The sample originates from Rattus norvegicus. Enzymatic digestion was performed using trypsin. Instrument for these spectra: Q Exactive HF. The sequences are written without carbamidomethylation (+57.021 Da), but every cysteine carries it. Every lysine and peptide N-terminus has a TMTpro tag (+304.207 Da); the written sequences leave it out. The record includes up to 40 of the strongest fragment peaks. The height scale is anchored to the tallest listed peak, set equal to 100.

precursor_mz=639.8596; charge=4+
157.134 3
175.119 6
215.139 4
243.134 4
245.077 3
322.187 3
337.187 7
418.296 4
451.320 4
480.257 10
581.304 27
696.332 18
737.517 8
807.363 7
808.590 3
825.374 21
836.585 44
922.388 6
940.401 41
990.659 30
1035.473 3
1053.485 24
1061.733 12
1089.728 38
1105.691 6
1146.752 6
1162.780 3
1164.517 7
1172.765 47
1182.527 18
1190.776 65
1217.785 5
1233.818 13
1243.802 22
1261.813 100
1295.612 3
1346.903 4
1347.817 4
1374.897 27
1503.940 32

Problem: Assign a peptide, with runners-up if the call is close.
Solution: KVPGVTAIELDEDTGTFR, 99%

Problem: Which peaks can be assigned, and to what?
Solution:
  175.119 y1
  215.139 internal IE-28
  243.134 internal IE
  245.077 internal DE
  322.187 y2
  480.257 y4
  581.304 y5
  696.332 y6
  737.517 b1
  807.363 y7-18
  808.590 a2
  825.374 y7
  836.585 b2
  922.388 y8-18
  940.401 y8
  990.659 b4
  1035.473 y9-18
  1053.485 y9
  1061.733 a5
  1089.728 b5
  1162.780 a6
  1164.517 y10-18
  1172.765 b6-18
  1182.527 y10
  1190.776 b6
  1233.818 a7
  1243.802 b7-18
  1261.813 b7
  1295.612 y11
  1346.903 a8
  1374.897 b8
  1503.940 b9

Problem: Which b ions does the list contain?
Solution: b1, b2, b4, b5, b6, b7, b8 and b9.

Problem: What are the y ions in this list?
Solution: y1, y2, y4, y5, y6, y7, y8, y9, y10 and y11.

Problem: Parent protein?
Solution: RNA-binding protein FXR1 (Fxr1, Q5XI81), residues 246 to 263 (other genes whose proteins hold it: 1).

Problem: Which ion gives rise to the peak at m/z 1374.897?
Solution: That peak, m/z 1374.897, is b8: the first 8 residues (KVPGVTAI), charge 1+.